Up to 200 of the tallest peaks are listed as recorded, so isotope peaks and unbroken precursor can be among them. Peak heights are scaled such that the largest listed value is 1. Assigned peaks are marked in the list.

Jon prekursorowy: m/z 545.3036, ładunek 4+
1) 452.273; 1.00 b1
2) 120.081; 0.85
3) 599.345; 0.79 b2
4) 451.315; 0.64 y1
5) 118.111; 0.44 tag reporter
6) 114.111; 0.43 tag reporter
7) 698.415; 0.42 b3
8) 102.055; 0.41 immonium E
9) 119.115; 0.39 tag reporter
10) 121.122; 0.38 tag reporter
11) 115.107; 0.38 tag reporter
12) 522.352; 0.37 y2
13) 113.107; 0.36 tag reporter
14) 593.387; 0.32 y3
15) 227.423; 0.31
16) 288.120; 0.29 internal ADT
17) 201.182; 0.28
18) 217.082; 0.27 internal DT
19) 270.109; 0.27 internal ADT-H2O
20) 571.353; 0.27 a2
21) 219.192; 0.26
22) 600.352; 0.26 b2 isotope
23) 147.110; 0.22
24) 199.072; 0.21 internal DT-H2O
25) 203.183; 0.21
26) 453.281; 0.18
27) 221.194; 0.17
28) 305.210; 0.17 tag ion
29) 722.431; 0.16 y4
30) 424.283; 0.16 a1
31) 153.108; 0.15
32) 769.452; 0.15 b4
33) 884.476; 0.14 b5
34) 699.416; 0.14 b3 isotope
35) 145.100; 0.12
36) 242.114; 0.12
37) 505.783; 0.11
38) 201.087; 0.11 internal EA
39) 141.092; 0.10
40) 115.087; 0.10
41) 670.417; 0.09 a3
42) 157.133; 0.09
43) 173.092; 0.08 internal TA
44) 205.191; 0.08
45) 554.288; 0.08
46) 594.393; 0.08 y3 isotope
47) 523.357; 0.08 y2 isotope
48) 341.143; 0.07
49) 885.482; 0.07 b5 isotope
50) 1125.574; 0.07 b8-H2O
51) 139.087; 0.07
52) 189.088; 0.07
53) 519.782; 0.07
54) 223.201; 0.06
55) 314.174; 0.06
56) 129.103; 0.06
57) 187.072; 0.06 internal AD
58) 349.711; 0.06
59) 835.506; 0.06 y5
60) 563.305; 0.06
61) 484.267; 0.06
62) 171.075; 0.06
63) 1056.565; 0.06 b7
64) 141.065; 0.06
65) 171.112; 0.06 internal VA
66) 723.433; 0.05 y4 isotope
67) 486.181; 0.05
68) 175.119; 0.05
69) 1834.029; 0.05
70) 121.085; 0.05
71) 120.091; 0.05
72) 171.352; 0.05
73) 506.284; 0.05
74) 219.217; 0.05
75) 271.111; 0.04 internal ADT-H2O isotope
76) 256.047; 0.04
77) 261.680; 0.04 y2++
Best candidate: [iTRAQ8plex]-FFVADTASEALEAAK[iTRAQ8plex] (confidence 0.99)
Modifications: an iTRAQ 8-plex tag on the N-terminus and an iTRAQ 8-plex tag on K15
Elemental formula: C85[13C]14H156N22[15N]2O30
Calculated monoisotopic mass: 2177.1830 Da
Precursor error: +1.1 ppm
Explained intensity: 68%
Backbone bonds with an ion: 11 of 14
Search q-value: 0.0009
Observed mass: 2177.185 Da

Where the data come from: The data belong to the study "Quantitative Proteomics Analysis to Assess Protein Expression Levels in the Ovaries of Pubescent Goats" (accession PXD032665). The sample was taken from Capra hircus. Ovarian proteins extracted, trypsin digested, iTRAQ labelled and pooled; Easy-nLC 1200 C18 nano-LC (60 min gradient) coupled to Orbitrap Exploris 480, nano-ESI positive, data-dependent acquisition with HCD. The sample: strain: Anhui white goat; material: ovary; itraq mix: prepubertal and pubertal ovaries. Proteins were subjected to digestion with trypsin.